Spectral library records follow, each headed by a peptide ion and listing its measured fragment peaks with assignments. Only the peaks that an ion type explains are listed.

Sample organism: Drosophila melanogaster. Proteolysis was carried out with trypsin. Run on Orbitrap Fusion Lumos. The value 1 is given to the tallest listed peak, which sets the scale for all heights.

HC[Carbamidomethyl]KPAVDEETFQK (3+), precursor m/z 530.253
1167.52;0.57[b10] 1163.55;0.25[y10] 1149.50;0.58[b10-18] 995.46;0.19[y8] 896.39;1.00[y7] 781.36;0.33[y6] 726.33;0.13[y12^2] 652.34;0.24[y5] 648.78;0.17[b11-18^2] 594.29;0.13[b5]
524.59;0.13[p-17^3] 523.29;0.16[y4] 426.19;0.10[b3] 422.24;0.13[y3] 404.69;0.35[b7^2] 347.18;0.23[b6^2] 298.10;0.17[b2] 297.65;0.14[b5^2] 289.13;0.09[b5-17^2] 275.17;0.14[y2]
258.15;0.16[y2-17] 147.11;0.27[y1]
Estimated probability: 99%

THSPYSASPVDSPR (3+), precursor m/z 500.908
831.36;0.07[b8] 813.34;0.09[b8-18] 757.39;0.09[y7] 744.33;0.07[b7] 726.32;0.14[b7-18] 670.35;1.00[y6] 655.28;0.06[b6-18] 573.31;0.21[y5] 474.23;0.25[y4] 359.20;0.10[y3]
326.15;0.06[b3] 239.11;0.07[b2] 175.12;0.12[y1] 136.07;0.04[Imm-Y]
Estimated probability: 99%

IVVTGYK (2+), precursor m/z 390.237
666.39;0.46[y6] 567.32;1.00[y5] 549.31;0.08[y5-18] 468.25;0.55[y4] 421.22;0.06[internal VTGY] 367.20;0.31[y3] 310.18;0.15[y2] 213.16;0.21[b2] 201.13;0.08[internal VT] 185.17;0.82[a2]
147.11;0.19[y1] 136.08;0.13[Imm-Y] 130.09;0.06[y1-17] 129.10;0.25[y1-18] 86.10;0.40[Imm-L/I]
Estimated probability: 99%

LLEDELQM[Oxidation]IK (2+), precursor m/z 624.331
1021.48;1.00[y8] 1004.46;0.05[y8-17] 1003.47;0.10[y8-18] 957.48;0.36[y8-64] 892.44;0.34[y7] 535.29;0.09[y4] 518.26;0.04[y4-17] 407.23;0.07[y3] 227.17;0.19[b2] 199.18;0.45[a2]
129.10;0.04[y1-18]
Estimated probability: 99%